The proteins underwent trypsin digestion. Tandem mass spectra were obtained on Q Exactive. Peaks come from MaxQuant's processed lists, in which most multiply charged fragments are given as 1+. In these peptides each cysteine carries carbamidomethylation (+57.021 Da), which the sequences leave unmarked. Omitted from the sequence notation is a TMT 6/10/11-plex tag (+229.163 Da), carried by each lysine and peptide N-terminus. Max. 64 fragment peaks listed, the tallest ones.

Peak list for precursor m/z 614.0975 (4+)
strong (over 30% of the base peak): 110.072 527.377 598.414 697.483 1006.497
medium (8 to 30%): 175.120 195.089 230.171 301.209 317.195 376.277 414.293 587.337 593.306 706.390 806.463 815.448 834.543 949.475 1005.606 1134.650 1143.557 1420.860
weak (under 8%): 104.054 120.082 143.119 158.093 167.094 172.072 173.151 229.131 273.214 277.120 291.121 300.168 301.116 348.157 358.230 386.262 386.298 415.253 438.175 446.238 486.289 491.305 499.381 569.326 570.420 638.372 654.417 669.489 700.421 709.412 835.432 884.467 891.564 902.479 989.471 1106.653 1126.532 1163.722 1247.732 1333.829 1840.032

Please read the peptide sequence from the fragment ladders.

The 4+ precursor ion, m/z 614.0975, has neutral mass 2452.361 Da.

y series, C-terminal end first, starting from the mass of water plus a proton (19.018):
y1 376.277: +357.259 = K(+229.16)
y2 491.305: +115.028 = D
y3 638.372: +147.067 = F
y4 709.412: +71.040 = A
y5 806.463: +97.051 = P
y6 1163.722: +357.259 = K(+229.16)
y8 1333.829: +170.107 = perhaps A + V, or G + L/I (order unknown)
y9 1420.860: +87.031 = S
Difference between MH+ and the last y ion: 1032.51 = an unassigned stretch

b fragments, read from the N-terminus, starting with one proton (1.007):
b1 358.230: +357.223 = Q with the terminal +229.16
b2 415.253: +57.023 = G
b3 486.289: +71.036 = A
b4 587.337: +101.048 = T
b5 700.421: +113.084 = L/I
b6 815.448: +115.027 = D
b7 902.479: +87.031 = S

b 902.479 plus y 1420.860 differs from the neutral mass plus two protons by 131.04 = M

Sequence with mass gaps: QGATLDSMS<170.107>KPAFDK. I and L are not distinguished.

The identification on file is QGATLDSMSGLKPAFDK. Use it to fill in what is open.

Gap 170.107 -> GL (170.106)
Its calculated mass is 2452.360 Da, and the precursor gives 2452.361.

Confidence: 99%
Explained peaks:
m/z 104.054: immonium M
m/z 120.082: immonium F
m/z 230.171: cleaved tag
m/z 358.230: b_1
m/z 376.277: y_1
m/z 415.253: b_2
m/z 486.289: b_3
m/z 491.305: y_2
m/z 569.326: b_4-H2O
m/z 587.337: b_4
m/z 638.372: y_3
m/z 700.421: b_5
m/z 709.412: y_4
m/z 806.463: y_5
m/z 815.448: b_6
m/z 884.467: b_7-H2O
m/z 902.479: b_7
m/z 1163.722: y_6
m/z 1333.829: y_8
m/z 1420.860: y_9